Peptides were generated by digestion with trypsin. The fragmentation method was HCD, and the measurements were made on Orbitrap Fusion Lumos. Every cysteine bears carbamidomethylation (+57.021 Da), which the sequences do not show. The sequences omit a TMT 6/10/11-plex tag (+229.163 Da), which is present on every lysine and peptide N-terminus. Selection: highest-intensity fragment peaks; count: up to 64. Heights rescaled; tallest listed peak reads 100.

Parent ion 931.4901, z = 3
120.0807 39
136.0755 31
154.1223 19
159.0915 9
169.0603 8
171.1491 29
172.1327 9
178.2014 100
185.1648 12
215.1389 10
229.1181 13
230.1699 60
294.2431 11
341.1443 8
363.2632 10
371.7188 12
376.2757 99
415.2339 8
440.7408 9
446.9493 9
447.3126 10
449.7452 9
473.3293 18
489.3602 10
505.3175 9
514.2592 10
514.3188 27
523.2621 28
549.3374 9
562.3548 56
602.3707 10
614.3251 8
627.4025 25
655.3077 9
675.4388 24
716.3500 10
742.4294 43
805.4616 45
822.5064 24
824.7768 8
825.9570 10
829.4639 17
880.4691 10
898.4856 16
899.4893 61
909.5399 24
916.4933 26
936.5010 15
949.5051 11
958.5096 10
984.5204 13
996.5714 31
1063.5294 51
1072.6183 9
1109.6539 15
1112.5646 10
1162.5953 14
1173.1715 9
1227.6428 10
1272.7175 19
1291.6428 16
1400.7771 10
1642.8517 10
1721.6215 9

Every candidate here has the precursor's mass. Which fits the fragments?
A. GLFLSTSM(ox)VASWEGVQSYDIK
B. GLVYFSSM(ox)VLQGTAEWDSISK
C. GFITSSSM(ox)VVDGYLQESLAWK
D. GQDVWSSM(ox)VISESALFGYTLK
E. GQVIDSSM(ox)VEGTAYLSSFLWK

E, i.e. GQVIDSSM(ox)VEGTAYLSSFLWK.

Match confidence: secure
Fragment matches: 120.0807 is imm F | 136.0755 is imm Y | 159.0915 is imm W | 229.1181 is int(ID) | 230.1699 is intact tag | 376.2757 is y1 | 514.3188 is b3 | 562.3548 is y2 | 627.4025 is b4 | 675.4388 is y3 | 742.4294 is b5 | 822.5064 is y4 | 829.4639 is b6 | 898.4856 is b7-H2O | 909.5399 is y5 | 916.4933 is b7 | 996.5714 is y6 | 1063.5294 is b8 | 1109.6539 is y7 | 1162.5953 is b9 | 1227.6428 is b10-CH4SO | 1272.7175 is y8 | 1291.6428 is b10